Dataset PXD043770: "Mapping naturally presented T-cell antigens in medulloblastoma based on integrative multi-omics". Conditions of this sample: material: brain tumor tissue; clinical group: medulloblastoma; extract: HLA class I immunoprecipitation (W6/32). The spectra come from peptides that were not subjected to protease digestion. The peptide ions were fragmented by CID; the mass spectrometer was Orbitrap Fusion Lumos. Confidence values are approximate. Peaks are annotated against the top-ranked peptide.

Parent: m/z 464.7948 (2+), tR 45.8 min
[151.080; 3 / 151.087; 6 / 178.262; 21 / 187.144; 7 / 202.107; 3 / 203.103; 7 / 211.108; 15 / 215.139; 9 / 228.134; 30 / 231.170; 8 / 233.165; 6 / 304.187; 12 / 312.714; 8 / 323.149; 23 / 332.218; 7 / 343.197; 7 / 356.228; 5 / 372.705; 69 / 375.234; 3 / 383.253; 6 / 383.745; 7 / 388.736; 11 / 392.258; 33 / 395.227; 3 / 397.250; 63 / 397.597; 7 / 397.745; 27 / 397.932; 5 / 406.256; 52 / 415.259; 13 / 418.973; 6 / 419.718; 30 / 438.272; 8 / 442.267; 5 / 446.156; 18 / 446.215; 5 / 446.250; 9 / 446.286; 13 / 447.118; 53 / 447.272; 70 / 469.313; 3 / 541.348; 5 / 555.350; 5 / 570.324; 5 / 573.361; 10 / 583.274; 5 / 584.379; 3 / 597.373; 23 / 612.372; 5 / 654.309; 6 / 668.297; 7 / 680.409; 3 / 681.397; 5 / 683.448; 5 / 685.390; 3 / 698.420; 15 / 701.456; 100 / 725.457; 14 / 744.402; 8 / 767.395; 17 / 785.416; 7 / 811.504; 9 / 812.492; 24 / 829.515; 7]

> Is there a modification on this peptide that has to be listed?
Nope.

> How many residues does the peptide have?
It contains 8 residues.

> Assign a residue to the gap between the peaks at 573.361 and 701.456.
The difference is 128.095, which corresponds to lysine (K), residue mass 128.095.

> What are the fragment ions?
y2	231.170
y3	332.218
y5	573.361
y6	701.456
y7	829.515
y7 2+	415.259
b2	228.134
b3	356.228
b4	469.313
b5	597.373
b6	698.420
b7	811.504
b7 2+	406.256
y4-H2O	442.267
y5-H2O	555.350
y6-H2O	683.448
y7-NH3	812.492
b2-NH3	211.108
b6-H2O	680.409
b6-NH3	681.397
b7-H2O 2+	397.250
b7-NH3 2+	397.745
int. TL-CO	187.144
int. TL	215.139
int. LQT	343.197

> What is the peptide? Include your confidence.
* VQKLQTLV	0.99
Probably co-isolated: VEEPQALAA (2+, m/z 464.24): y6 570.324, b5 583.274, b6 654.309, b7 767.395